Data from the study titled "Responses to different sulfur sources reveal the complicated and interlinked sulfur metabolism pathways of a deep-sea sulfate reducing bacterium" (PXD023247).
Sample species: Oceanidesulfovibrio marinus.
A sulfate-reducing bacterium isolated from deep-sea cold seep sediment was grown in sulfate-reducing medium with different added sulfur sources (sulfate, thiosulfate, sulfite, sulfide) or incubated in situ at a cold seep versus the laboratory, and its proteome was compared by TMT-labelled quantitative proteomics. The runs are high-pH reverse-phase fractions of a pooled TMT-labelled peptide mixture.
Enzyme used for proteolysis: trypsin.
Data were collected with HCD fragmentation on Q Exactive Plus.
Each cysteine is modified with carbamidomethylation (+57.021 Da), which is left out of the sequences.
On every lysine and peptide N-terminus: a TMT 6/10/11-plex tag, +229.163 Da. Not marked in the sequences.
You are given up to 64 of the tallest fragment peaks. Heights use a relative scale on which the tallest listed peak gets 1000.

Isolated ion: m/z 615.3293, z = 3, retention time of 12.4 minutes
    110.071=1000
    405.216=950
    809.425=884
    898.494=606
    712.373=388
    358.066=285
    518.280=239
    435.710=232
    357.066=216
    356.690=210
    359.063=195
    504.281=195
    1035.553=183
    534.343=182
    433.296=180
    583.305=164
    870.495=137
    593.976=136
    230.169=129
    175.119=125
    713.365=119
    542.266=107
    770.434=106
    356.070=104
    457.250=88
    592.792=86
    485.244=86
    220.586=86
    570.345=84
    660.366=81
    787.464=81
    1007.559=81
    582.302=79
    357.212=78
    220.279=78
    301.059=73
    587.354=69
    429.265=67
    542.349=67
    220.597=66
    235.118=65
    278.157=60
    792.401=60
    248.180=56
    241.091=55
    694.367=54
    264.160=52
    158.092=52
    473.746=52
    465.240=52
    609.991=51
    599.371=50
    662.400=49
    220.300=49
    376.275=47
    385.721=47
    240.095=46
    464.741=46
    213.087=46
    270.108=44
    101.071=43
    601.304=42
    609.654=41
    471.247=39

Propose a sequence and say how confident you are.
AQLGGGGQHPPSAPQGR
Confidence: 99%

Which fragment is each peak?
175.12	y1
457.25	y4
712.37	y7
356.69	y7++
809.43	y8
405.22	y8++
473.75	y9++
429.27	b2
542.35	b3
599.37	b4
770.43	b7
898.49	b8
1035.55	b9
518.28	b9++
694.37	b13++
158.09	y1-NH3
792.40	y8-NH3
464.74	y9-H2O++
870.50	a8
1007.56	a9
609.65	precursor-NH3+++
235.12	HP internal
101.07	Imm-Q
110.07	Imm-H
230.17	cleaved tag
465.24	y9-H2O++ isotope
609.99	precursor-NH3+++ isotope

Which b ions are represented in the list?
b2, b3, b4, b7, b8, b9 and b13.

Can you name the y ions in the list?
y1, y4, y7, y8 and y9.